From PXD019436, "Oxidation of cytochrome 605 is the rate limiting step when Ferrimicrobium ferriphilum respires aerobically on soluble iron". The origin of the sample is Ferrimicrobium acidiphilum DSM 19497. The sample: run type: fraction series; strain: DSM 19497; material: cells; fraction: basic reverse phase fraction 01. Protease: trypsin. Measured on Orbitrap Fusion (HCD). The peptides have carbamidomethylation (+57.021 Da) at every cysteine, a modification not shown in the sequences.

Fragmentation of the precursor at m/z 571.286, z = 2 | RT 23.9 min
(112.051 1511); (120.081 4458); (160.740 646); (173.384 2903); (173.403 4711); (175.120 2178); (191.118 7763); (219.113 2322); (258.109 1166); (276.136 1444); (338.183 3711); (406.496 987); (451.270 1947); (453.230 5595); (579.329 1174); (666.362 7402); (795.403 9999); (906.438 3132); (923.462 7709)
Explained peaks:
mz,ion
120.081,imm F
175.120,y1
191.118,a2
219.113,b2
258.109,int. QE
276.136,int. FQ
338.183,y2
451.270,y3
453.230,y7-18(2+)
579.329,y4
666.362,y5
795.403,y6
906.438,y7-17
923.462,y7
Proposed sequence: AFQESQIYR (prob. 0.99)
Mods: none
Formula: C51H76N14O16
Intensity explained: 85%
Bonds covered: 7 of 8
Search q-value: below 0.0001
Observed mass: 1140.557 Da